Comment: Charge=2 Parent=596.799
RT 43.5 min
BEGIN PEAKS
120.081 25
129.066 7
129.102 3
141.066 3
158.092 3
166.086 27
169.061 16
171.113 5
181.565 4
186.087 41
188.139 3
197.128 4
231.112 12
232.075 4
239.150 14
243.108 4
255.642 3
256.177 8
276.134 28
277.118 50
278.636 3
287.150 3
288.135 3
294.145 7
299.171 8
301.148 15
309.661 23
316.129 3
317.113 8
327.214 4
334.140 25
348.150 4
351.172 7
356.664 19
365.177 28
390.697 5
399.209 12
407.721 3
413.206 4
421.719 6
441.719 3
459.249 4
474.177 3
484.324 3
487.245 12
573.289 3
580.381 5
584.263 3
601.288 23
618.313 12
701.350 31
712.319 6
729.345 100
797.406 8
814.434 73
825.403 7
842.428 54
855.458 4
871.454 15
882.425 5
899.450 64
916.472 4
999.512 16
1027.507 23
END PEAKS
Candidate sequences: {"VRAC[Carbamidomethyl]NQLGQF": "firm"}
Mods: carbamidomethylation on C4
Matched intensity: 82%
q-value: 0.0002
Residues the ladder does not order: V1-R2
Fragment ions:
BEGIN PEAKS
120.081 25 [imm F]
129.066 7 [unknown]
129.102 3 [unknown]
141.066 3 [unknown]
158.092 3 [int GQ-CO]
166.086 27 [y1]
169.061 16 [unknown]
171.113 5 [int LG]
181.565 4 [unknown]
186.087 41 [int GQ]
188.139 3 [unknown]
197.128 4 [unknown]
231.112 12 [unknown]
232.075 4 [int AC[Carbamidomethyl]]
239.150 14 [b2-NH3]
243.108 4 [int NQ]
255.642 3 [unknown]
256.177 8 [b2]
276.134 28 [y2-H2O]
277.118 50 [y2-NH3]
278.636 3 [unknown]
287.150 3 [unknown]
288.135 3 [unknown]
294.145 7 [y2]
299.171 8 [int QLG]
301.148 15 [b5++]
309.661 23 [unknown]
316.129 3 [unknown]
317.113 8 [unknown]
327.214 4 [b3]
334.140 25 [y3-NH3]
348.150 4 [unknown]
351.172 7 [unknown]
356.664 19 [b6-NH3++]
365.177 28 [b6++]
390.697 5 [unknown]
399.209 12 [unknown]
407.721 3 [unknown]
413.206 4 [b7-NH3++]
421.719 6 [b7++]
441.719 3 [b8-NH3++]
459.249 4 [a4]
474.177 3 [int AC[Carbamidomethyl]NQ]
484.324 3 [unknown]
487.245 12 [b4]
573.289 3 [a5]
580.381 5 [unknown]
584.263 3 [b5-NH3]
601.288 23 [b5]
618.313 12 [unknown]
701.350 31 [a6]
712.319 6 [b6-NH3]
729.345 100 [b6]
797.406 8 [unknown]
814.434 73 [a7]
825.403 7 [b7-NH3]
842.428 54 [b7]
855.458 4 [unknown]
871.454 15 [a8]
882.425 5 [b8-NH3]
899.450 64 [b8]
916.472 4 [unknown]
999.512 16 [a9]
1027.507 23 [b9]
END PEAKS

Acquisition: The sample was taken from Homo sapiens. Digestion protease: chymotrypsin. Fragmentation was carried out by HCD, with Orbitrap Eclipse as the instrument.